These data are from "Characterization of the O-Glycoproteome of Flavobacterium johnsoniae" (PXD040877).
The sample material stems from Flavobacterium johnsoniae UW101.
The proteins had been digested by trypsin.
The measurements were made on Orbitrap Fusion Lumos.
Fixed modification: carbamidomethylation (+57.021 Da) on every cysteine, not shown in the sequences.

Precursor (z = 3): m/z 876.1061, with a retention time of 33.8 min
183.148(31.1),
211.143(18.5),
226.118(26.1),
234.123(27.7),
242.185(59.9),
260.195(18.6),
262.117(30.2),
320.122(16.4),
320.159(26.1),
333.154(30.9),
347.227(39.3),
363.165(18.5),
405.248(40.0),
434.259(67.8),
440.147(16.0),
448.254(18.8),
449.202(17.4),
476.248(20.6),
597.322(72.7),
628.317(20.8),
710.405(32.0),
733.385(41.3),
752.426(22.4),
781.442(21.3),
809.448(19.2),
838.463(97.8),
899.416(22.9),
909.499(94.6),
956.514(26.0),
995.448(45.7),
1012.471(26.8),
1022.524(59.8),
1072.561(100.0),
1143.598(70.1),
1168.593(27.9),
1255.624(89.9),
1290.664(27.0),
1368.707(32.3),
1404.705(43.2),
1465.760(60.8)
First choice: LKYEM[Oxidation]EANKVNFAYAGALYSSIK
Certainty: very strong
Mods: oxidation on M5
Precursor mass error: -7.0 ppm
Bonds covered: 15 of 22
Protein: Periplasmic chaperone PpiD (Fjoh_1415, A5FK18)
Labelled peaks:
m/z 260.195: y2
m/z 347.227: y3
m/z 434.259: y4
m/z 597.322: y5
m/z 710.405: y6
m/z 781.442: y7
m/z 838.463: y8
m/z 909.499: y9
m/z 1072.561: y10
m/z 1143.598: y11
m/z 1290.664: y12
m/z 1404.705: y13
m/z 242.185: b2
m/z 405.248: b3
m/z 995.448: b8
m/z 234.123: internal-NF-CO
m/z 262.117: internal-NF
m/z 333.154: internal-NFA
m/z 363.165: internal-AYAG
m/z 440.147: internal-YEM[Oxidation]